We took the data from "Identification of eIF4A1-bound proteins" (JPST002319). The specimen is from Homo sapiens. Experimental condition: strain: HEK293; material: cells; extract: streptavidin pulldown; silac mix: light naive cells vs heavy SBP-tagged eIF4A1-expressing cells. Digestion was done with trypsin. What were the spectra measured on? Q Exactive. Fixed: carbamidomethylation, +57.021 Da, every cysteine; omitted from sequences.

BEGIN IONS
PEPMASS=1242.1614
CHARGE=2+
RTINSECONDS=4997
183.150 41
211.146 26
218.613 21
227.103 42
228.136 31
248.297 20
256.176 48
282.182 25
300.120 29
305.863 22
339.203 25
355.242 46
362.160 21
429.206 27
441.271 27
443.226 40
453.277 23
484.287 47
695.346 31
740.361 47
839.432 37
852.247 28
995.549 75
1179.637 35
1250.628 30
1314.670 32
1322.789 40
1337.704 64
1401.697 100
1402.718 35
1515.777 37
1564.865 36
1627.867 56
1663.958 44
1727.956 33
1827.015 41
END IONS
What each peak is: 256.176 (y_2), 355.242 (y_3), 484.287 (y_4), 995.549 (y_9), 1314.670 (y_12), 1401.697 (y_13), 1627.867 (y_15), 228.136 (b_2), 429.206 (b_4), 1179.637 (y_11-CH4SO), 1337.704 (y_13-CH4SO), 740.361 (b_7-NH3), 839.432 (b_8-NH3), 300.120 (PSD internal), 441.271 (VLEV internal), 443.226 (NTQV internal)
Likeliest peptide: LNSNTQVVLLSATM[Oxidation]PSDVLEVTK[Label:13C(6)15N(2)]
Chance of being right: 0.90
Chemical formula: C100[13C]6H183N25[15N]2O38S
Monoisotopic mass: 2482.3080 Da
Precursor error: +0.1 ppm
Share of listed intensity explained: 54%
Backbone bonds with an ion: 9 of 22
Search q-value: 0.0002
Protein match: Eukaryotic initiation factor 4A-I (EIF4A1, P60842)
Neutral mass: 2482.308 Da